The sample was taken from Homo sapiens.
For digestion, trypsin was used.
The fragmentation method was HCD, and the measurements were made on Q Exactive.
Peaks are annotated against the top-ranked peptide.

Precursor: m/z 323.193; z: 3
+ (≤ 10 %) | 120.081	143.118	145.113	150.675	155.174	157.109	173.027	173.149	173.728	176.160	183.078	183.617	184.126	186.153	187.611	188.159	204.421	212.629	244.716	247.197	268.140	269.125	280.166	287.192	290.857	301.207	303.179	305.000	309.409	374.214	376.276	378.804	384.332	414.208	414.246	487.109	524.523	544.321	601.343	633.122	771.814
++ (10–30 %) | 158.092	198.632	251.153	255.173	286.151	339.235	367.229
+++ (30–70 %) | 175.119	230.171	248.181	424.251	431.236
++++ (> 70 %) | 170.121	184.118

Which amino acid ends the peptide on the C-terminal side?
It is arginine (R).

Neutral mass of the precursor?
Taking the proton mass 1.00728 off the m/z and then multiplying by 3 gives 966.557 Da.

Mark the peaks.
175.119 = y1; 303.179 = y2; 374.214 = y3; 187.611 = y3++; 431.236 = y4; 544.321 = y5; 601.343 = y6; 367.229 = b1; 184.118 = b1++; 424.251 = b2; 212.629 = b2++; 157.109 = y1-H2O; 158.092 = y1-NH3; 286.151 = y2-NH3; 414.208 = y4-NH3; 339.235 = a1; 230.171 = intact tag

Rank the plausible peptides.
(tmt)-HGLGAQR
P(correct): 0.99

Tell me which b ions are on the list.
b1 and b2.

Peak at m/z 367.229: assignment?
m/z 367.229, ion b1, the first residue (H), charge 1+.

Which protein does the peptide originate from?
Adipocyte enhancer-binding protein 1 (AEBP1, Q8IUX7), residues 408 to 414.